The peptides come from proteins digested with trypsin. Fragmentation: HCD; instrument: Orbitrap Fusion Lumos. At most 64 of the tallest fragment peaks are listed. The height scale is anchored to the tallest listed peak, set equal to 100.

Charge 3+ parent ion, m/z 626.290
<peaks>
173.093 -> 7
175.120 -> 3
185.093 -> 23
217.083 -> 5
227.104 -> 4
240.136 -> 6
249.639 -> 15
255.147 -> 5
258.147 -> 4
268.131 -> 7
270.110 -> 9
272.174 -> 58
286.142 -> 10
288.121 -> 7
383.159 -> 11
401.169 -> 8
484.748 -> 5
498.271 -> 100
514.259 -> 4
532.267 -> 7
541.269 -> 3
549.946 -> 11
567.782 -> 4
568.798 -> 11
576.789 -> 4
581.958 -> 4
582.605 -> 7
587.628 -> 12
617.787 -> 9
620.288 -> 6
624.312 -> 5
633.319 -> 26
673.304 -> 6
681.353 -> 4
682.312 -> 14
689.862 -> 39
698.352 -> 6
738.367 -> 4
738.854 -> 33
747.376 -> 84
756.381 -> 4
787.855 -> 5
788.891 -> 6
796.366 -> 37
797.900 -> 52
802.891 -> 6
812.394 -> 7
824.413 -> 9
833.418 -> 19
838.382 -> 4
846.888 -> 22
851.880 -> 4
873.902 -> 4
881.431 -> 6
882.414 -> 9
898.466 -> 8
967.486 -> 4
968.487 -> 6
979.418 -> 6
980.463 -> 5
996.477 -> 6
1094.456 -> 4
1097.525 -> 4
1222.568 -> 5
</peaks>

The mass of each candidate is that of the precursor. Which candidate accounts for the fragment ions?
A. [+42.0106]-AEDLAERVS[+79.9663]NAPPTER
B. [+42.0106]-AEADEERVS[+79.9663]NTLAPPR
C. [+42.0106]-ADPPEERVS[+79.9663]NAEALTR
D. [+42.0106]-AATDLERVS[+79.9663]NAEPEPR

Answer: D, [+42.0106]-AATDLERVS[+79.9663]NAEPEPR.

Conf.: very high
Interpreted peaks:
175.120,y1
272.174,y2
498.271,y4
249.639,y4++
698.352,y6
812.394,y7
617.787,y10++
682.312,y11++
738.854,y12++
796.366,y13++
846.888,y14++
882.414,y15++
185.093,b2
286.142,b3
401.169,b4
514.259,b5
898.466,b8
851.880,b15++
255.147,y2-NH3
568.798,y10-H3PO4++
633.319,y11-H3PO4++
673.304,y11-H2O++
689.862,y12-H3PO4++
747.376,y13-H3PO4++
787.855,y13-NH3++
797.900,y14-H3PO4++
838.382,y14-NH3++
833.418,y15-H3PO4++
873.902,y15-NH3++
268.131,b3-H2O
383.159,b4-H2O
967.486,b9-H3PO4
541.269,b10-H3PO4++
576.789,b11-H3PO4++
802.891,b15-H3PO4++
258.147,a3
620.288,precursor-H2O+++
173.093,int(AT)
217.083,int(TD)
227.104,int(EP)
270.110,int(ATD-H2O)
288.121,int(ATD)